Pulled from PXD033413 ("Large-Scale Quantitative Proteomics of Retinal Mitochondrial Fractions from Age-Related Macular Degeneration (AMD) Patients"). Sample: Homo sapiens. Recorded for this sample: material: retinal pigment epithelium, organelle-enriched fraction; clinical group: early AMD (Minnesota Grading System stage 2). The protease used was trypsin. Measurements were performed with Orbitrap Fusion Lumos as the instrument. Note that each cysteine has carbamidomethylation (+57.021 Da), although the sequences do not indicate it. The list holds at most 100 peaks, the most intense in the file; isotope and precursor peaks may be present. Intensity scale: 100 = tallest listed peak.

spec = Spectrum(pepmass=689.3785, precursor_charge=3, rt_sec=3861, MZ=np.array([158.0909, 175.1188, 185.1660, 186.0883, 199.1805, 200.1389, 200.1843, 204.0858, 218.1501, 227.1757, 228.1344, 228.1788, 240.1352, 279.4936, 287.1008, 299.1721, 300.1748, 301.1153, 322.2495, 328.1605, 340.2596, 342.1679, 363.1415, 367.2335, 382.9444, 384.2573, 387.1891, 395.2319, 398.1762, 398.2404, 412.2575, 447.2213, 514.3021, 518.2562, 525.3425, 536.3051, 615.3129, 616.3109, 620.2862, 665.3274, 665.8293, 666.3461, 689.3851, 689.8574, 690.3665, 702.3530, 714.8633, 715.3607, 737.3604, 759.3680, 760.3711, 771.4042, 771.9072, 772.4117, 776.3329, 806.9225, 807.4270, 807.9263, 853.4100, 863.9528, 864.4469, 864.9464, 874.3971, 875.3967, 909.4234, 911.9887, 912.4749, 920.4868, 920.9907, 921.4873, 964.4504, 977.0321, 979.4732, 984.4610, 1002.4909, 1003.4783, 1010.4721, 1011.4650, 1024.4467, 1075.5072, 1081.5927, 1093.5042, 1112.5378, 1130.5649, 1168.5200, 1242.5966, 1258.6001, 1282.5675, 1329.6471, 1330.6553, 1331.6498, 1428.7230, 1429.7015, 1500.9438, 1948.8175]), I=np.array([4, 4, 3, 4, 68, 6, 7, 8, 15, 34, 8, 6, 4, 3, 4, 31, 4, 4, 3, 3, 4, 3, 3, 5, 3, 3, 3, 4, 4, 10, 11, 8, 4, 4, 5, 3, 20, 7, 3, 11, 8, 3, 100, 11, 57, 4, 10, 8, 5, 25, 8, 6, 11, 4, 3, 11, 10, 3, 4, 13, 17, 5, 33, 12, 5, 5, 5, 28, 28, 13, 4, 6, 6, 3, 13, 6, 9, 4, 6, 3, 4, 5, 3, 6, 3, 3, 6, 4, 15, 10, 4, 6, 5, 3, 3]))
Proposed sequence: IILNALVAQQKN[Deamidated]GSPAGGDAK
Posterior probability: 0.99
Theoretical neutral mass: 2065.1168 Da; Precursor mass error: -1.5 ppm; From protein: Acyl-CoA:lysophosphatidylglycerol acyltransferase 1 (LPGAT1, Q92604); Location: 220-240; Species: Homo sapiens; Precursor neutral mass: 2065.114 Da; Order not fixed by the main ion series: G17-D19, A20-K21
Fragment annotation: 186.0883 = int(NA) | 199.1805 = a2 | 200.1389 = y2-18 | 200.1843 = a2 iso1 | 218.1501 = y2 | 227.1757 = b2 | 228.1344 = int(LN) | 228.1788 = b2 iso1 | 299.1721 = int(LNA) | 300.1748 = int(LNA) iso1 | 301.1153 = int(AGGD) | 322.2495 = b3-18 | 328.1605 = int(AQQ) | 340.2596 = b3 | 398.2404 = int(NALV) | 412.2575 = int(ILNA) | 447.2213 = y5 | 518.2562 = y6 | 525.3425 = b5 | 615.3129 = y7 | 616.3109 = y7 iso1 | 665.3274 = y14(2+) | 665.8293 = y14(2+) iso1 | 689.3851 = p(3+) | 702.3530 = y8 | 714.8633 = y15(2+) | 715.3607 = y15(2+) iso1 | 759.3680 = y9 | 760.3711 = y9 iso1 | 771.4042 = y16(2+) | 806.9225 = y17(2+) | 807.4270 = y17(2+) iso1 | 807.9263 = y17(2+) iso2 | 863.9528 = y18(2+) | 864.4469 = y18(2+) iso1 | 864.9464 = y18(2+) iso2 | 874.3971 = y10 | 875.3967 = y10 iso1 | 920.4868 = y19(2+) | 920.9907 = y19(2+) iso1 | 921.4873 = y19(2+) iso2 | 977.0321 = y20(2+) | 1002.4909 = y11 | 1112.5378 = y12-18 | 1130.5649 = y12 | 1258.6001 = y13 | 1329.6471 = y14 | 1330.6553 = y14 iso1 | 1331.6498 = y14 iso2 | 1428.7230 = y15